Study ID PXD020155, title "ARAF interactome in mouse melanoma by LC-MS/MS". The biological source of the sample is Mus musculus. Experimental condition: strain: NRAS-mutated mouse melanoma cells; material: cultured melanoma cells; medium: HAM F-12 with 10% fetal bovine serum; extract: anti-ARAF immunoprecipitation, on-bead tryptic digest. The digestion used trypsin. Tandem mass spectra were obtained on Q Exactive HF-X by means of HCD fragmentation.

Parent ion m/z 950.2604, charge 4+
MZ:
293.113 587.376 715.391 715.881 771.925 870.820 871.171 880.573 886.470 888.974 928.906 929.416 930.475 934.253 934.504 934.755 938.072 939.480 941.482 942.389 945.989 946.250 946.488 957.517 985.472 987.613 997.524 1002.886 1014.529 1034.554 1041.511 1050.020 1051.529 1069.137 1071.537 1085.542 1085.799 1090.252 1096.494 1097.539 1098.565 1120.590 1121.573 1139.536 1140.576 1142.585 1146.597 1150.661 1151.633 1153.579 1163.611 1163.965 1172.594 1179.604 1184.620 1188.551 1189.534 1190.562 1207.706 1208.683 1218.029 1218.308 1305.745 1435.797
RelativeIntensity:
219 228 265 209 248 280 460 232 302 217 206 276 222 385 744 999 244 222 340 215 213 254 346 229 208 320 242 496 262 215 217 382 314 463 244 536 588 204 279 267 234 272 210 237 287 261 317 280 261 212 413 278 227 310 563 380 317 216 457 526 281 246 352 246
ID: FVDGLM(ox)IHSGDPVNYYVDTAVRHVLLRQGVLGIK
Probability: 90%
Competing matches: none close
Elemental formula: C172H273N47O48S
Monoisotopic mass: 3797.0087 Da
Error: +1.0 ppm
Backbone bonds with an ion: 10 of 33
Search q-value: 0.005
Organism: Mus musculus
Observed mass: 3797.012 Da
Marked peaks:
| m/z | ion |
|---|---|
| 587.376 | y16^3+ |
| 870.820 | y23^3+ |
| 938.072 | y17^2+ |
| 945.989 | prec-NH3^4+ |
| 987.613 | y18^2+ |
| 1002.886 | y27^3+ |
| 1069.137 | y19^2+ |
| 1071.537 | b28^3+ |
| 1150.661 | y20^2+ |
| 1184.620 | y32^3+ |
| 1188.551 | b11 |
| 1207.706 | y21^2+ |
| 1305.745 | y23^2+ |